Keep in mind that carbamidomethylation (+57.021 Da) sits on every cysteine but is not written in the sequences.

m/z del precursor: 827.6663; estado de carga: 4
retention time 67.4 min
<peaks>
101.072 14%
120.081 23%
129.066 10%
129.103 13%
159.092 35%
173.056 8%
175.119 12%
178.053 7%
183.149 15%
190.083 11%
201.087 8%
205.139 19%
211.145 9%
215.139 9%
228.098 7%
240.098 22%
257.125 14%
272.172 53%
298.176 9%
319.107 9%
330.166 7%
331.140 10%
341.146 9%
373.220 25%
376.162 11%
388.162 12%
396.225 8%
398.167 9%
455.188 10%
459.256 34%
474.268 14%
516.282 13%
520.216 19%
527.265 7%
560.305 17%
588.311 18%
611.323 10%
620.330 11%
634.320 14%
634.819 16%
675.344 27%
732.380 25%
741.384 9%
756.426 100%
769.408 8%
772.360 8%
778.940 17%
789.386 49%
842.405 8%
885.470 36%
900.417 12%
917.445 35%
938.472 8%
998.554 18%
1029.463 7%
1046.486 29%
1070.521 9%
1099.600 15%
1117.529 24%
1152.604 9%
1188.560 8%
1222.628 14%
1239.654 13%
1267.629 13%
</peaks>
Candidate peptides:
1. STNRGPIQM[+15.9949]KIPISAFSTSSAAEQNSNTTPR	0.90
Mods: oxidation on M9; Elemental formula: C137H227N43O50S; Monoisotopic mass: 3306.6263 Da; Error: +3.0 ppm; Source protein: Activating transcription factor 7-interacting protein 1 (ATF7IP, Q6VMQ6); Residues: 901-931; Protein's organism: Homo sapiens
Peak identities:
y2: 272.172
y7: 789.386
y8: 917.445
y9: 1046.486
y6: 675.344
y3: 373.220
y10: 1117.529
immonium F: 120.081
y5: 588.311
y4: 474.268
immonium Q: 101.072
internal PISAF: 516.282
y8-NH3: 900.417
y1: 175.119
internal PIS: 298.176
internal GPIQ: 396.225
y7-NH3: 772.360
y11: 1188.560
y9-NH3: 1029.463

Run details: The analysed material came from Homo sapiens. Experimental condition: strain: U2OS; material: cells; method: Q Exactive HF. Acquired with HCD fragmentation.